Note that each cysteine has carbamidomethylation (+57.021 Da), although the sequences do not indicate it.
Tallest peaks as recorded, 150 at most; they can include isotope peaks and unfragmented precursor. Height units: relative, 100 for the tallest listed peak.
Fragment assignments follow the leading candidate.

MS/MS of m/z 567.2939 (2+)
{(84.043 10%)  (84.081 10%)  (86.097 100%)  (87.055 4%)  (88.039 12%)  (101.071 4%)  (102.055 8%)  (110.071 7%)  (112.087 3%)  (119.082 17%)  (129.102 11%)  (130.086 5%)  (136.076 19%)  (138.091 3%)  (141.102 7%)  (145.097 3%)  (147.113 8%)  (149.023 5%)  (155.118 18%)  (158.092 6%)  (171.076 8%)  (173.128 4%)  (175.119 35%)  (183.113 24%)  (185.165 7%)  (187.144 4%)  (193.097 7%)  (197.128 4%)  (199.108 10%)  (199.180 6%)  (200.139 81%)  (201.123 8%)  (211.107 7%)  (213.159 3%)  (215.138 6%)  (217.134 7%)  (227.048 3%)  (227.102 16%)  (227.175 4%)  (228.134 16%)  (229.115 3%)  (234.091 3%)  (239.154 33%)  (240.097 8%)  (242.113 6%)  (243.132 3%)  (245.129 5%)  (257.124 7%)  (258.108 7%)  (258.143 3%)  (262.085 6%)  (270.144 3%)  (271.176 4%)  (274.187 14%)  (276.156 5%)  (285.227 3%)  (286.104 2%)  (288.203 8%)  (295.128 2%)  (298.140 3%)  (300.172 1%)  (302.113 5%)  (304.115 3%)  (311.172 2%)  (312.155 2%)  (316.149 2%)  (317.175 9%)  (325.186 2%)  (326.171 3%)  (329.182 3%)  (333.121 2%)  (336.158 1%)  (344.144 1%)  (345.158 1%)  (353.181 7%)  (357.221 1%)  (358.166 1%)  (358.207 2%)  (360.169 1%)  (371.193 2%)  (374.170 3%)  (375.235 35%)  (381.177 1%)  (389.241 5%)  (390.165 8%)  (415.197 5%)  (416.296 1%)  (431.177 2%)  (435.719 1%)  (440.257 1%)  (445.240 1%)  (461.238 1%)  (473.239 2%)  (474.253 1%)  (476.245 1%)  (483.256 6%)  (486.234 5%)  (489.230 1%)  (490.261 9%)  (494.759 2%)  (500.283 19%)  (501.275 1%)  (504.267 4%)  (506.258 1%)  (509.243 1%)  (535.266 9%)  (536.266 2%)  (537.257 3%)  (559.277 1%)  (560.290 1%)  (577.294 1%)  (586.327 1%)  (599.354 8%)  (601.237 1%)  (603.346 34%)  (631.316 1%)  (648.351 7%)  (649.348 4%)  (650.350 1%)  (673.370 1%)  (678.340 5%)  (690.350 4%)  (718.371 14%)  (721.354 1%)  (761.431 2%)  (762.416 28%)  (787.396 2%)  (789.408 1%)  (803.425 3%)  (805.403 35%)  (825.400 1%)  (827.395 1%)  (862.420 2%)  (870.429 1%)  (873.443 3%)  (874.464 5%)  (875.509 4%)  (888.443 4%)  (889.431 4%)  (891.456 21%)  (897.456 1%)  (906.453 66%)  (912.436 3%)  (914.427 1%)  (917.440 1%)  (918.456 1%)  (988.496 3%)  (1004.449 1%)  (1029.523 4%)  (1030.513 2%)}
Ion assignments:
175.119  y1
288.203  y2
375.235  y3
490.261  y4
603.346  y5
718.371  y6
805.403  y7
906.453  y8
228.134  b2
329.182  b3
158.092  y1-NH3
271.176  y2-NH3
357.221  y3-H2O
358.207  y3-NH3
473.239  y4-NH3
787.396  y7-H2O
888.443  y8-H2O
889.431  y8-NH3
211.107  b2-NH3
311.172  b3-H2O
312.155  b3-NH3
87.055  a1
200.139  a2
173.128  SL-CO internal
183.113  SL-H2O internal
187.144  LT-CO internal
197.128  LT-H2O internal
201.123  SL internal
215.138  LT internal
286.104  TSD-H2O internal
298.140  SDL-H2O internal
304.115  TSD internal
316.149  SDL internal
344.144  DLD internal
431.177  SDLD internal
86.097  immonium L/I
88.039  immonium D
112.087  immonium R-NH3
First choice: NLTSDLDSLR
Confidence in the match: 99%
Runners-up: none in contention
Modifications: none
Theoretical neutral mass: 1132.5724 Da
Error: +0.7 ppm
Matched intensity: 50%
Backbone bonds with an ion: 8 of 9
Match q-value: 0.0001
Probable second peptide in the scan: EQLLISAMAR, charge 2, m/z 566.31; its peaks: b2 258.108, b3 371.193, y5 535.266, y6 648.351, y7 761.431

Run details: The sample derives from Schistosoma mansoni. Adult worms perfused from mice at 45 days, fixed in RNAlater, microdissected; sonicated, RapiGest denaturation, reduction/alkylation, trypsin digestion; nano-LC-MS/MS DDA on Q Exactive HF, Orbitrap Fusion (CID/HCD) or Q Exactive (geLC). Sample conditions: material: male head; time: adult, 45 days after mouse infection; sex: male. The protein sample was treated with trypsin for digestion.